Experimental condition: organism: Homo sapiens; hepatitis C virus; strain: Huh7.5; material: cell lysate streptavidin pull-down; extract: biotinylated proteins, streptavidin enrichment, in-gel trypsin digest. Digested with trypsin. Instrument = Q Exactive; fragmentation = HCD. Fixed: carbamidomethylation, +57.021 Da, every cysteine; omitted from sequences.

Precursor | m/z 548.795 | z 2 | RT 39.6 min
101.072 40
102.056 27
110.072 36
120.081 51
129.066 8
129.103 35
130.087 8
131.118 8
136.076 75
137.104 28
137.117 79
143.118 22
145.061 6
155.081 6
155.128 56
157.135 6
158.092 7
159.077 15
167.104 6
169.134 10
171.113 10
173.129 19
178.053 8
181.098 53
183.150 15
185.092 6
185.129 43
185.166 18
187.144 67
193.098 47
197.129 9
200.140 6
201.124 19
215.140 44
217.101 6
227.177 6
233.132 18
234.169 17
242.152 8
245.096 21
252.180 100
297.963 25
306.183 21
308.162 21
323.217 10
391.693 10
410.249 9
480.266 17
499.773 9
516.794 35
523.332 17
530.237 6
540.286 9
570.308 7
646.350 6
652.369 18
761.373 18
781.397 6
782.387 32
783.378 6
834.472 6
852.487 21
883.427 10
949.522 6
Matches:
1) M(ox)PSLEISAPK(+8)	0.98
Formula: C41[13C]6H81N9[15N]2O16S
Monoisotopic mass: 1095.5725 Da
Matched intensity: 35%
Backbone bonds with an ion: 7 of 9
Protein match: Neuroblast differentiation-associated protein AHNAK (AHNAK, Q09666)
Position in protein: 4906-4915
Observed mass: 1095.575 Da
Order taken from the database: M1-P2, S3-L4
Peak annotations:
155.13 y1
252.18 y2
323.22 y3
410.25 y4
523.33 y5
652.37 y6
852.49 y8
245.10 b2
137.12 y1-H2O
234.17 y2-H2O
834.47 y8-H2O
181.10 b2-CH4SO
217.10 a2
516.79 precursor-CH4SO++
540.29 precursor-NH3++
102.06 imm E